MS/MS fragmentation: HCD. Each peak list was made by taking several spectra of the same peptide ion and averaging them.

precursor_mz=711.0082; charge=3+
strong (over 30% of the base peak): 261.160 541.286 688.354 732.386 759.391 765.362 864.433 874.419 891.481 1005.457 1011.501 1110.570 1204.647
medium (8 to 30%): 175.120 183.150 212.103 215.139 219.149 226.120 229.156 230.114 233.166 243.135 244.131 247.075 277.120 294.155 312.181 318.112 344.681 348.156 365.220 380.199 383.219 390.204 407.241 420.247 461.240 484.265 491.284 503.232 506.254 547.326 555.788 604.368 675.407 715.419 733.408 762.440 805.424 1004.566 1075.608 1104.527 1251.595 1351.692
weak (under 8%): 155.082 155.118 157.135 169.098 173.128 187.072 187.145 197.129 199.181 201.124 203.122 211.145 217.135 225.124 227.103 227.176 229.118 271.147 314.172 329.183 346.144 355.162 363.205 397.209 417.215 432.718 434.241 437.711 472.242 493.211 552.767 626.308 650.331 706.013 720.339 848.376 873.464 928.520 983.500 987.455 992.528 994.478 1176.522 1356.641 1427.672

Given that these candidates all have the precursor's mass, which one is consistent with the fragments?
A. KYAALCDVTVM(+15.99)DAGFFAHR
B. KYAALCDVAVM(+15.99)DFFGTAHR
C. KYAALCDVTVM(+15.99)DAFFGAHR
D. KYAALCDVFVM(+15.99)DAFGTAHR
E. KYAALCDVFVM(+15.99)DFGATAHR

Option D. Matched b and y ions per candidate: 11 for A, 15 for B, 12 for C, 23 for D and 19 for E.

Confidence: 0.99
Peak identities: {"y1+": 175.120, "y2+": 312.181, "y3+": 383.219, "y4+": 484.265, "y5+": 541.286, "y5++": 271.147, "y6+": 688.354, "y6++": 344.681, "y7+": 759.391, "y7++": 380.199, "y8+": 874.419, "y8++": 437.711, "b3+": 363.205, "b4+": 434.241, "b5+": 547.326, "b6+": 650.331, "b7+": 765.362, "b8+": 864.433, "b8++": 432.718, "b9+": 1011.501, "b9++": 506.254, "b10+": 1110.570, "b10++": 555.788, "b4-NH3+": 417.215, "b9-NH3+": 994.478, "a9+": 983.500, "int DA": 187.072, "int GTA-H2O": 212.103, "int GTA": 230.114, "int CDV": 318.112, "int DVFV": 461.240}